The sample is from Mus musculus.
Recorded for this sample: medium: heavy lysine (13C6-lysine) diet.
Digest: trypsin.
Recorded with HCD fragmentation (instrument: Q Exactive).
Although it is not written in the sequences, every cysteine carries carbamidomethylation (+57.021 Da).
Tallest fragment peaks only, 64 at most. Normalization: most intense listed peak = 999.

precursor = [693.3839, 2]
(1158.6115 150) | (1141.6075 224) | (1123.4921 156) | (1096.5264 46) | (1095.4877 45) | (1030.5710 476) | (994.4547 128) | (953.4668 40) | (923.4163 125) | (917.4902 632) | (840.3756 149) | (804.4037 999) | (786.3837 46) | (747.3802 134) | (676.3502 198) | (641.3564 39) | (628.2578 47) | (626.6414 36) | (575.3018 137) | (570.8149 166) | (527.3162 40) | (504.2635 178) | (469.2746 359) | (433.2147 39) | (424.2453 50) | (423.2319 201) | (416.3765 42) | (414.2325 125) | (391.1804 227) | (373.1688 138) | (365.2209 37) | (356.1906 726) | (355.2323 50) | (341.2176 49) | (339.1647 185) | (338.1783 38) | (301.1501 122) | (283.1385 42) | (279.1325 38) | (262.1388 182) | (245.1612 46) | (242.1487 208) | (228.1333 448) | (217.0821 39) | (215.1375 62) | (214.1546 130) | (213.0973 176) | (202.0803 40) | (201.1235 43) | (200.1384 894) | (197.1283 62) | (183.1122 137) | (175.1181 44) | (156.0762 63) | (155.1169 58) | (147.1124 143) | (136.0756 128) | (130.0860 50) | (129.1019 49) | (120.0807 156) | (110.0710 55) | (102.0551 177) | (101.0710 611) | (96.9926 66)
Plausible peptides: {"NLQLLGATAIEDK": "99%"}
PTMs: none
Formula: C60H104N16O21
Mass error: -2.1 ppm
Matched intensity: 73%
Bonds covered: 11 of 12
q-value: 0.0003
Stretches of unproven order: N1-L2
Explained peaks: 101.0710 [immonium Q] | 102.0551 [immonium E] | 129.1019 [y1-H2O] | 130.0860 [y1-NH3] | 147.1124 [y1] | 200.1384 [a2] | 214.1546 [int. LQ-CO] | 228.1333 [b2] | 242.1487 [int. LQ] | 262.1388 [y2] | 301.1501 [int. GATA] | 338.1783 [b3-H2O] | 339.1647 [b3-NH3] | 355.2323 [int. LQL] | 356.1906 [b3] | 373.1688 [y3-H2O] | 391.1804 [y3] | 469.2746 [b4] | 504.2635 [y4] | 570.8149 [y11-H2O++] | 575.3018 [y5] | 676.3502 [y6] | 747.3802 [y7] | 804.4037 [y8] | 917.4902 [y9] | 1030.5710 [y10] | 1141.6075 [y11-NH3]